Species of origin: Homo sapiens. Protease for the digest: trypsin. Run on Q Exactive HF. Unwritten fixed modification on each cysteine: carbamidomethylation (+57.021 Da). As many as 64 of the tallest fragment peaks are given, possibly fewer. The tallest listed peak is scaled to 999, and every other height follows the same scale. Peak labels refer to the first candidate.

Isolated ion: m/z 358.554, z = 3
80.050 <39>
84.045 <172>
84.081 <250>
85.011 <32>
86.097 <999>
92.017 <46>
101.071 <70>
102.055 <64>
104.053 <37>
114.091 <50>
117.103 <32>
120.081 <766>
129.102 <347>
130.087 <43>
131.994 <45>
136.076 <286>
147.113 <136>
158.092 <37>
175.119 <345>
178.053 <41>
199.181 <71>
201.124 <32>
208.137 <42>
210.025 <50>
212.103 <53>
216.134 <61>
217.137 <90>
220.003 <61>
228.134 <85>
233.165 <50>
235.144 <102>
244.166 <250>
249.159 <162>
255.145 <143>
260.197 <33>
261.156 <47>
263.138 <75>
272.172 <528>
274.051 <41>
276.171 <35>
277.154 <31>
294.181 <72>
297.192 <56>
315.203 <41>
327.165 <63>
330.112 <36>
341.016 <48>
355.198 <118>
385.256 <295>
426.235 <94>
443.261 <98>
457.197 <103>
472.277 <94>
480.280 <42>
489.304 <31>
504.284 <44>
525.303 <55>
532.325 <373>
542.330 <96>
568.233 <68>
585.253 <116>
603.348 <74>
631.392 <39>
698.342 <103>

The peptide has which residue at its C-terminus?
Arginine (R).

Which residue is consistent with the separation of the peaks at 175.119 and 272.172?
Here the gap is 97.053, a match for proline (P) with its residue mass of 97.053.

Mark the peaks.
175.119 y1
272.172 y2
385.256 y3
532.325 y4
631.392 y5
216.134 b2
315.203 b3
443.261 b4
542.330 b5
158.092 y1-NH3
255.145 y2-NH3
297.192 b3-H2O
426.235 b4-NH3
525.303 b5-NH3
228.134 internal VQ
84.045 imm(Q-NH3)
84.081 imm(K-NH3)
86.097 imm(L/I)
101.071 imm(Q)
120.081 imm(F)

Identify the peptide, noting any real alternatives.
1. SKVQVFLPR	99%

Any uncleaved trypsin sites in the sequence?
The missed-cleavage count is 1, with no cut after K2.

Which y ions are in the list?
y1, y2, y3, y4 and y5.

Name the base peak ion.
At m/z 86.097: imm(L/I), corresponding to the immonium ion of leucine or isoleucine.

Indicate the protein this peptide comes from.
Serpin B8 (SERPINB8, P50452), residues 262 to 270.